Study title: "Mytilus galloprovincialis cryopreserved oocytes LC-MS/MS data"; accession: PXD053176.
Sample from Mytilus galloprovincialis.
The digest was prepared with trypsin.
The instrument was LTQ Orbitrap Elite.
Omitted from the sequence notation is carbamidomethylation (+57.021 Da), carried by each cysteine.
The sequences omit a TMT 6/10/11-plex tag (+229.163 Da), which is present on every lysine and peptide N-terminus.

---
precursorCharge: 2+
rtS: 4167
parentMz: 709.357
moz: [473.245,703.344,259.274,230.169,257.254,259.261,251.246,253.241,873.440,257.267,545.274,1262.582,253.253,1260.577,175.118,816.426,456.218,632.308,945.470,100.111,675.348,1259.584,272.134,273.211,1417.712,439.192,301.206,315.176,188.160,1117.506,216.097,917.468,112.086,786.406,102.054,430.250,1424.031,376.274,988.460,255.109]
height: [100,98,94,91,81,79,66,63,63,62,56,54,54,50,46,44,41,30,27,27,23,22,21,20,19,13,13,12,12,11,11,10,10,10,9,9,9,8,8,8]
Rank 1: AEDSALEPSNR
Match probability: 0.99
Alternative assignments: none
Molecular formula: C55[13C]4H97N16[15N]O23 | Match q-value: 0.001 | Organism: Mytilus galloprovincialis
Assignments: 102.054: imm. E; 112.086: imm. R-NH3; 175.118: y1; 230.169: cleaved tag; 272.134: y2-NH3; 273.211: a1; 301.206: b1; 430.250: b2; 456.218: y4-NH3; 473.245: y4; 545.274: b3; 632.308: b4; 675.348: a5; 703.344: b5; 786.406: y7; 816.426: b6; 873.440: y8; 917.468: a7; 945.470: b7; 988.460: y9; 1117.506: y10; 1417.712: precursor